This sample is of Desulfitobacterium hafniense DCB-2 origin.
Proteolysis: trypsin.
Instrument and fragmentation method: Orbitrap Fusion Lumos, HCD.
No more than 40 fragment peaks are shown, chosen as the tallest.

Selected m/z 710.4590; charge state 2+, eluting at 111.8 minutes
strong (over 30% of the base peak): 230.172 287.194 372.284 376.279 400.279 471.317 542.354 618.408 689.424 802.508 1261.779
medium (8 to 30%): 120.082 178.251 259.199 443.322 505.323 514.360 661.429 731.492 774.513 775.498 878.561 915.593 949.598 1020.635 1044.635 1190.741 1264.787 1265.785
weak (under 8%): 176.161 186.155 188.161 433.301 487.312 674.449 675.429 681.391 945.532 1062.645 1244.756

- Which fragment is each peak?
  376.279 (y1 +K[+229.1629]); 505.323 (y2 +E); 618.408 (y3 +L); 731.492 (y4 +I); 878.561 (y5 +F); 949.598 (y6 +A); 1020.635 (y7 +A); 287.194 (b1 +[+229.1629]-G); 400.279 (b2 +I); 471.317 (b3 +A); 542.354 (b4 +A); 689.424 (b5 +F); 802.508 (b6 +I); 915.593 (b7 +L); 1044.635 (b8 +E); 487.312 (y2-H2O); 259.199 (a1); 372.284 (a2); 443.322 (a3); 514.360 (a4); 661.429 (a5); 774.513 (a6); 120.082 (Imm-F); 230.172 (tag ion)

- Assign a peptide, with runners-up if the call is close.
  {"[+229.1629]-GIAAFILEK[+229.1629]": 0.99}

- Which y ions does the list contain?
  y1, y2, y3, y4, y5, y6 and y7.

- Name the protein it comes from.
  Acyl-CoA dehydrogenase domain protein (Dhaf_2863, B8FXG7), residues 180 to 188.